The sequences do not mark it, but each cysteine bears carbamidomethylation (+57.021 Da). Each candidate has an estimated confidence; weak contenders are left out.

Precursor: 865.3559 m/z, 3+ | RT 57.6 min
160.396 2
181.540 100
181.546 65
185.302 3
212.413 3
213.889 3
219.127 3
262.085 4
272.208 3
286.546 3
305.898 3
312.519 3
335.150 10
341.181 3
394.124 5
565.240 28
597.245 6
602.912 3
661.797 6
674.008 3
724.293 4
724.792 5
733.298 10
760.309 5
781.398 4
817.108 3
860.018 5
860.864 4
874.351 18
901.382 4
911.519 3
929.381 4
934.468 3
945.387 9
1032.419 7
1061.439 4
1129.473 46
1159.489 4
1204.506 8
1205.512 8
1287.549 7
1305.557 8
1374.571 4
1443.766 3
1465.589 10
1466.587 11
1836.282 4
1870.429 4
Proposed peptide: YDDMGPHIFQTCPSANYFDCR [99%]
Calculated monoisotopic mass: 2593.0461 Da
Mass error: -0.1 ppm
Intensity explained: 47%
Source protein: Proteasome subunit alpha type-1 (PSMA1, P25786)
Residues: 137-157
Taxon: Homo sapiens
Precursor neutral mass: 2593.046 Da
Fragment ions:
y9	1129.473
y9++	565.240
y6	874.351
b12 isotope	1466.587
b12	1465.589
b12++	733.298
y2	335.150
y7	945.387
b10 isotope	1205.512
b11	1305.557
b10	1204.506
y8	1032.419
b11-H2O	1287.549
y4	597.245
y5	760.309
b3	394.124
b12-H2O++ isotope	724.792
b12-H2O++	724.293
b15++	860.864
b8	929.381
int. TC	262.085
a8	901.382

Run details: Taxonomy: Homo sapiens. Experimental condition: strain: HCT116; material: cells; genotype: RPN11 biotin-TEV tagged knock-in; treatment: in situ SDA UV crosslinking. Digestion enzyme: trypsin. Mass spectrometer: Orbitrap Eclipse.